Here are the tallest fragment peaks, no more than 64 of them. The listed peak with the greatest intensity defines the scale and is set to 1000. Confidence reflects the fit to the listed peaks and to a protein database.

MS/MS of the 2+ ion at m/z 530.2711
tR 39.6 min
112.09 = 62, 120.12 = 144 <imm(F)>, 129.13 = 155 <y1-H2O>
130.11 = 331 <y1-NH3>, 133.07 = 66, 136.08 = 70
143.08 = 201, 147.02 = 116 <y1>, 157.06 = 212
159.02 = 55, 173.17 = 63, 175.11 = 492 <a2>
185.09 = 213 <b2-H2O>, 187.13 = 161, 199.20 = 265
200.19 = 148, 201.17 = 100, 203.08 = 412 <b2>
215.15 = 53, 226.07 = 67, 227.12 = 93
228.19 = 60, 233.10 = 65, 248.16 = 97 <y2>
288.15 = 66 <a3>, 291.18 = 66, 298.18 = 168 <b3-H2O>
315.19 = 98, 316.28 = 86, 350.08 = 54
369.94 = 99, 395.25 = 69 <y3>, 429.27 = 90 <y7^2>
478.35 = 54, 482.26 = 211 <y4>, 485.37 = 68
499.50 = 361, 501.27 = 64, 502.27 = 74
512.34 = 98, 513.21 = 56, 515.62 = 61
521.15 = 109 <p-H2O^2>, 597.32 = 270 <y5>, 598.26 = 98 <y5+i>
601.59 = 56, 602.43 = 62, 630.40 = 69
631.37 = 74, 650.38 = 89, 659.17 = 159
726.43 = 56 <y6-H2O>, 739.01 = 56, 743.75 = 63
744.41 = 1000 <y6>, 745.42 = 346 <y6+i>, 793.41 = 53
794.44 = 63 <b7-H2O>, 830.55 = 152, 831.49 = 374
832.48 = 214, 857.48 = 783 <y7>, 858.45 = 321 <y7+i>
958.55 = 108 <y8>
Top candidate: TTIFDSFTK (confidence 99%)
PTMs: none; Elemental formula: C49H74N10O16; Monoisotopic mass: 1058.5284 Da; Mass error: -0.7 ppm; Share of listed intensity explained: 57%; Cleavages seen: 8 of 8; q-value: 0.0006; Source protein: ABC3 transporter permease protein domain-containing protein (Ccel_1152, B8I009); Order not shown by the fragments: none

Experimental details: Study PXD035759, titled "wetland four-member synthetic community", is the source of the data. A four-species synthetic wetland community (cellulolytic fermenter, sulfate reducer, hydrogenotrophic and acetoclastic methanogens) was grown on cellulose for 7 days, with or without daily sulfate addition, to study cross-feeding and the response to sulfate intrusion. Conditions of this sample: organism: Ruminiclostridium cellulolyticum + Desulfovibrio vulgaris + Methanospirillum hungatei + Methanosaeta concilii; strain: H10 + Hildenborough + JF-1 + GP6; material: cells (quad-culture cell pellet); medium: modified VM medium with 10 g/L cellulose. The protease used was trypsin. Measured on LTQ Orbitrap Elite (HCD). The fragment scans are low resolution (about ±0.5 m/z).